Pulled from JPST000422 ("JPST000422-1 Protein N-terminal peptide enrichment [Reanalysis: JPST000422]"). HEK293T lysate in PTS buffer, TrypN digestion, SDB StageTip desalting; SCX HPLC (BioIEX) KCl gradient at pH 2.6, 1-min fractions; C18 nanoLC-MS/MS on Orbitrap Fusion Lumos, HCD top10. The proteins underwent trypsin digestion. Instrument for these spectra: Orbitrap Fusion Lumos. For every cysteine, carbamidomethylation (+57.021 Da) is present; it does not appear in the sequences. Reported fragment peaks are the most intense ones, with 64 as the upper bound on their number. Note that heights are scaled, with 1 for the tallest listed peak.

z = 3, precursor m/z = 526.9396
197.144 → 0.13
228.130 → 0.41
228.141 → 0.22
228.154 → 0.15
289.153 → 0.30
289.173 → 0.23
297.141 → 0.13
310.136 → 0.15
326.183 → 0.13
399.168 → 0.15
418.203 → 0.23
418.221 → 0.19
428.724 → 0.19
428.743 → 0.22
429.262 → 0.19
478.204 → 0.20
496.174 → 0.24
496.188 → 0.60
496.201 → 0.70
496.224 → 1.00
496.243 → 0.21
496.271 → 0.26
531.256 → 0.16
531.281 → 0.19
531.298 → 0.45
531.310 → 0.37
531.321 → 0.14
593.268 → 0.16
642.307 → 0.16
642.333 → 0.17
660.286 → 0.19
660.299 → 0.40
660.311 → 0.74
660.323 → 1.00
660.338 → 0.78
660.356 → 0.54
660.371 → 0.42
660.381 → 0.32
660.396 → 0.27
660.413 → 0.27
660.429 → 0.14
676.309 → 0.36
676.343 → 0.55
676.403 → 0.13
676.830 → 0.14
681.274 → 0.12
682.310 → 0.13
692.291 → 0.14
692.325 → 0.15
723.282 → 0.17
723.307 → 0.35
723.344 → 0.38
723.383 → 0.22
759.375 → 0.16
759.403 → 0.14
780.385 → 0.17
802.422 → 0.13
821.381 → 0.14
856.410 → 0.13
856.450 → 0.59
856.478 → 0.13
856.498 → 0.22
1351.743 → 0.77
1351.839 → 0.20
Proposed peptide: VQPPDADPVEIENR
Match confidence: confident, 99%
Calculated mass: 1577.7686 Da; Mass error: +18.0 ppm; Backbone bonds with an ion: 7 of 13
Annotation:
m/z 660.338: y5
m/z 496.201: internal-PPDAD
m/z 856.450: y7
m/z 676.343: y12^2
m/z 228.130: b2
m/z 723.344: b7
m/z 289.153: y2
m/z 418.203: y3
m/z 428.724: y7^2
m/z 531.281: y4
m/z 642.333: y5-H2O
m/z 310.136: internal-PPD
m/z 759.403: y6